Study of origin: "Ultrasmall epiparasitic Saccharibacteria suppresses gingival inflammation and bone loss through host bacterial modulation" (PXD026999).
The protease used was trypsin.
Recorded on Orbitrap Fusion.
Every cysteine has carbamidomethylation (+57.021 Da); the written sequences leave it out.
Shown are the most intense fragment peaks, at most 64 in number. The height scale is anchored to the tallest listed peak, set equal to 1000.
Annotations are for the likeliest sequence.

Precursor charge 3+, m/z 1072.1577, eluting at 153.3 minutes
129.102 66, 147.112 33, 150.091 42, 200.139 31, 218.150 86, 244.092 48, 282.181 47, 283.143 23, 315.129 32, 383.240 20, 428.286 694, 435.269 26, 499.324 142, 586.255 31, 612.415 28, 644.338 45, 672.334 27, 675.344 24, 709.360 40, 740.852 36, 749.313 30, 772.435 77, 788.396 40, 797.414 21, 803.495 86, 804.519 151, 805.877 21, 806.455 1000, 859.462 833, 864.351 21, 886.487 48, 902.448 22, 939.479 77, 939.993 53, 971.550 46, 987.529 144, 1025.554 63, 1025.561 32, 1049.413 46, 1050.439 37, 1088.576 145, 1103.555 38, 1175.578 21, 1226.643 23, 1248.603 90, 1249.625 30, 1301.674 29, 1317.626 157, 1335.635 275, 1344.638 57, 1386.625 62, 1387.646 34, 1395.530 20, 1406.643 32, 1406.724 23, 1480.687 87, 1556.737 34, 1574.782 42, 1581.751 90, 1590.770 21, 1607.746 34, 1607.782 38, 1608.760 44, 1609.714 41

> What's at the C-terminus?
Lysine [K].

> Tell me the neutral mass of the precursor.
Mass (neutral) 3213.451 Da, computed as (m/z − 1.00728) × 3.

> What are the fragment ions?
{"a2": 129.102, "y1": 147.112, "y2-H2O": 200.139, "y2": 218.150, "int LAP": 282.181, "int NEA": 315.129, "y4": 428.286, "y5": 499.324, "b6": 586.255, "y6": 612.415, "b7": 749.313, "y7": 772.435, "b8": 864.351, "y8": 886.487, "y9": 987.529, "b10": 1049.413, "y10": 1088.576, "y11": 1248.603, "y12-H2O": 1317.626, "y12": 1335.635, "b13": 1395.530, "y15": 1607.746, "y15 iso1": 1608.760}

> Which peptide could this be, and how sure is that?
GVNEADYDNATMNIVSNASCTTNCLAPLAK (high)

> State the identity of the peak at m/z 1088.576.
m/z 1088.576 is assigned as y10, that is, the last 10 residues (TTNCLAPLAK), charge 1+.

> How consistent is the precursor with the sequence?
A theoretical m/z of 1072.1532 puts the error at +4.2 ppm.

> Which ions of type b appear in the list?
b6, b7, b8, b10 and b13.

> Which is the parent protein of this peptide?
Glyceraldehyde-3-phosphate dehydrogenase (APY09_07955, A0A0V8RR28), residues 134 to 163; number of other genes with the same peptide: 1.